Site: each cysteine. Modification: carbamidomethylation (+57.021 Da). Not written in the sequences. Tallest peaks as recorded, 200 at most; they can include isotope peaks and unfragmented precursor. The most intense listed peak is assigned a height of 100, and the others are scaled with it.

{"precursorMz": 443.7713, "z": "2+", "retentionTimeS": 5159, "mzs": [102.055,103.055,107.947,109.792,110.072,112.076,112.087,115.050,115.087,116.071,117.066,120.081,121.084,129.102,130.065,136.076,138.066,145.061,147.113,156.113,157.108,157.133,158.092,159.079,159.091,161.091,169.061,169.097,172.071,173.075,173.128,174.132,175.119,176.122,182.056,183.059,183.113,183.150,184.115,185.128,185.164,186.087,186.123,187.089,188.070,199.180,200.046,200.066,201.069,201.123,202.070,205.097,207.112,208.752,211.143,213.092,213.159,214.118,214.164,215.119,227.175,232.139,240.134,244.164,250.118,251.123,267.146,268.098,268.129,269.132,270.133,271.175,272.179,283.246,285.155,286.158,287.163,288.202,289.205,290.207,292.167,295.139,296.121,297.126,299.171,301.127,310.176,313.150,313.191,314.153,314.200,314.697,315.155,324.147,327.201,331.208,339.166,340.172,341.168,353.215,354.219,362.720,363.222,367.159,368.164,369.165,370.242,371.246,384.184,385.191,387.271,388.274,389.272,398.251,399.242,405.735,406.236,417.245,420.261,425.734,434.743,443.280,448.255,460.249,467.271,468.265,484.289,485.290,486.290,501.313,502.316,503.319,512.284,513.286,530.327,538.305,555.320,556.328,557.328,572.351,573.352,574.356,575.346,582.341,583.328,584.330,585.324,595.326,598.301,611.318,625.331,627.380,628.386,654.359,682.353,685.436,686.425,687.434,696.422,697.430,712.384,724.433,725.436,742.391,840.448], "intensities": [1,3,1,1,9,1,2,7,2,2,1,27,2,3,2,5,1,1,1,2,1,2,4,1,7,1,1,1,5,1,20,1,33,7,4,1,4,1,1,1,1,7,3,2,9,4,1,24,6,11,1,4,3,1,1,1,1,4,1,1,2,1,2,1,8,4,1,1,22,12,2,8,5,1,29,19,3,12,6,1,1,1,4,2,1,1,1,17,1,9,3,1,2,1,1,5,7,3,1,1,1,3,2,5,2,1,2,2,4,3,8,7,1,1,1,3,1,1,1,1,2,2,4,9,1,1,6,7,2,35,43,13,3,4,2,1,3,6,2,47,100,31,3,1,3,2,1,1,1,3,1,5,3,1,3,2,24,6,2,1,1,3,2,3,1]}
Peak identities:
175.119  y1 +R
232.139  y2 +G
331.208  y3 +V
460.249  y4 +E
686.425  y6 +LL
201.123  b2 +SL
556.328  b5 +LLE
157.108  y1-H2O
158.092  y1-NH3
555.320  y5-H2O
183.113  b2-H2O
173.128  a2
102.055  immonium E
112.087  immonium R-NH3
174.132  a2 13C
176.122  y1 13C
557.328  b5 13C
687.434  y6 13C
Candidate peptides:
1. SLLLEVGR (prob. 85%)
2. ISLLDLGR (prob. 10%)
Another sequence also explains some of the peaks.
Modified residues: none
Molecular formula: C39H71N11O12
Monoisotopic mass: 885.5284 Da
Error: -0.4 ppm
Intensity explained: 15%
Cleavages seen: 5 of 7
Protein match: Mitochondrial S-adenosylmethionine carrier protein (Slc25a26, Q5U680)
Location: 264-271
Protein's organism: Mus musculus
Residues whose order the peaks leave open: S1-L2

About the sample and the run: The sample originates from Mus musculus. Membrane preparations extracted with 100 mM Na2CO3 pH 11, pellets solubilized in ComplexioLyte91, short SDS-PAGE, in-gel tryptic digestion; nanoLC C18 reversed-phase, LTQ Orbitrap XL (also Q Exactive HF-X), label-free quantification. Sample details: genotype: wild type; material: spleen; extract: integral membrane fraction (carbonate-extracted); time: adult. The peptides come from proteins digested with trypsin.